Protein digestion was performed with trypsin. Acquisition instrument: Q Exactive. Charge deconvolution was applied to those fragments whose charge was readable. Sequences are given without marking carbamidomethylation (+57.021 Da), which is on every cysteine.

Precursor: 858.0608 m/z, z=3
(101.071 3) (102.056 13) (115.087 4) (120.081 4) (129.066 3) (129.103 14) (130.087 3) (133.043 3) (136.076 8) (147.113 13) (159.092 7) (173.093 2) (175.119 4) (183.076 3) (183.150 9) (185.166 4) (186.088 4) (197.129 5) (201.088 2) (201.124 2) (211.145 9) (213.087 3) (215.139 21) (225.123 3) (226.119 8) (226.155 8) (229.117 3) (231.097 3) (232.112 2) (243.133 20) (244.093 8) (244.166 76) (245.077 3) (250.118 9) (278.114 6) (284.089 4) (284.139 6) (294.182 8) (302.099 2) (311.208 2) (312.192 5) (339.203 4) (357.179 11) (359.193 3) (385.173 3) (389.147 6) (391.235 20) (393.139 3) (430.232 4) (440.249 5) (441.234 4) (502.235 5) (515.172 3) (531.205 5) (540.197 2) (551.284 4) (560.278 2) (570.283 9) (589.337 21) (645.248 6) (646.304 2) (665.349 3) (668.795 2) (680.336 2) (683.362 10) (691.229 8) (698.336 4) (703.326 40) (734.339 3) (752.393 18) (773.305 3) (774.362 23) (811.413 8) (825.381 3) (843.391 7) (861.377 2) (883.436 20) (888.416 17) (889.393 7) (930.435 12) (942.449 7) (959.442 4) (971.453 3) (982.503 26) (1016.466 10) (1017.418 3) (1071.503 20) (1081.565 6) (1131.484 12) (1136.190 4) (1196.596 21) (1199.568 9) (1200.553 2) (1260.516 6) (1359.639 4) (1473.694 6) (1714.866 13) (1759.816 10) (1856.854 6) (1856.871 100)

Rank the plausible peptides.
GAPLTEELCVEIEDGANAGSEADPK [very high, 99%]

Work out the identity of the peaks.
[(101.07, "a2"), (102.06, "immonium E"), (129.07, "b2"), (129.10, "y1-H2O"), (130.09, "y1-NH3"), (133.04, "immonium C(cam)"), (147.11, "y1"), (226.12, "b3"), (226.16, "y2-H2O"), (244.09, "int DGA"), (244.17, "y2"), (284.09, "int EDG-H2O"), (294.18, "int PLT-H2O"), (302.10, "int EDG"), (311.21, "a4"), (312.19, "int PLT"), (339.20, "b4"), (359.19, "y3"), (389.15, "int CVE"), (430.23, "y4"), (440.25, "b5"), (441.23, "int PLTE"), (502.24, "int ELCV"), (551.28, "b6-H2O"), (646.30, "y6"), (683.36, "int PLTEEL"), (698.34, "b7"), (703.33, "y7"), (774.36, "y8"), (811.41, "b8"), (888.42, "y9"), (959.44, "y10"), (971.45, "b9"), (1016.47, "y11"), (1131.48, "y12"), (1199.57, "b11"), (1856.85, "y18-H2O")]

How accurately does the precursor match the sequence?
Compared with the calculated m/z (858.0622), the error amounts to -1.6 ppm.

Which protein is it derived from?
Elongation factor 2 (Tb10.70.2650, Q38BE4), residues 593 to 617.

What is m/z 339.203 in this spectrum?
The signal at m/z 339.203 is annotated b4: the first 4 residues (GAPL), charge 1+.